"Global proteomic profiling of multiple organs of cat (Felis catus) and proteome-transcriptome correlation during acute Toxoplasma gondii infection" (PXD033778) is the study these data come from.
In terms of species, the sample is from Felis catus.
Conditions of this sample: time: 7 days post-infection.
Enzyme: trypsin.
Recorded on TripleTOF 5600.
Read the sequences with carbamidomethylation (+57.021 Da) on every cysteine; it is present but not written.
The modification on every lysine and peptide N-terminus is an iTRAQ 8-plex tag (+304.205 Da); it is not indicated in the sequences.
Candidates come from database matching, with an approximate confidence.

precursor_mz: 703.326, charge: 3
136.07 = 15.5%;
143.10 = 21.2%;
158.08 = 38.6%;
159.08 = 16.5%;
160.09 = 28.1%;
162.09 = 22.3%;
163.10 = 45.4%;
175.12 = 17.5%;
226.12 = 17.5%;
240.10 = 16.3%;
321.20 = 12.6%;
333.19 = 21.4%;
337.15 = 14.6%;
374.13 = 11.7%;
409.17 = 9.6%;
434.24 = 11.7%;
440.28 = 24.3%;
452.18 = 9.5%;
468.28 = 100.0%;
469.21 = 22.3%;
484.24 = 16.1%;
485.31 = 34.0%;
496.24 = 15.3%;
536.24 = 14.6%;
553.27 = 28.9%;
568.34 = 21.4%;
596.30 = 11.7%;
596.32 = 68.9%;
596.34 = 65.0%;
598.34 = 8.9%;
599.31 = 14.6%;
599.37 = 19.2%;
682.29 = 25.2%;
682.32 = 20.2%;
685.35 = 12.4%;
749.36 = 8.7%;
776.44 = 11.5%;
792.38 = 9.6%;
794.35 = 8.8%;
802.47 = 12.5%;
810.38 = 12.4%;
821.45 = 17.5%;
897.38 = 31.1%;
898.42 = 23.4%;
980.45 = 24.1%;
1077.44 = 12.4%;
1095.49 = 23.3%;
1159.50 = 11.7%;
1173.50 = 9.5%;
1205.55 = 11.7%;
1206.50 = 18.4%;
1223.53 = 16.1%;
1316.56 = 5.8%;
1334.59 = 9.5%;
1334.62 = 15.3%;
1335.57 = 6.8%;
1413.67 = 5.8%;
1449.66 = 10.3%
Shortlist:
- YQPQQDM(ox)SQEGYGTR (confidence 0.99)
Modifications: oxidation on M7 | Molecular formula: C81[13C]7H134N25[15N]O32S | Theoretical neutral mass: 2106.9583 Da | Matched intensity: 37% | Bond coverage: 9 of 14 | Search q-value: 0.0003 | Taxon: Felis catus | Observed mass: 2106.956 Da
Explained peaks:
136.07 imm. Y
175.12 y1
333.19 y3
440.28 a1
468.28 b1
496.24 y4
536.24 y5-NH3
553.27 y5
568.34 a2
596.32 b2
682.32 y6
792.38 y7-H2O
810.38 y7
821.45 b4
980.45 y9-CH4SO
1223.53 y11-CH4SO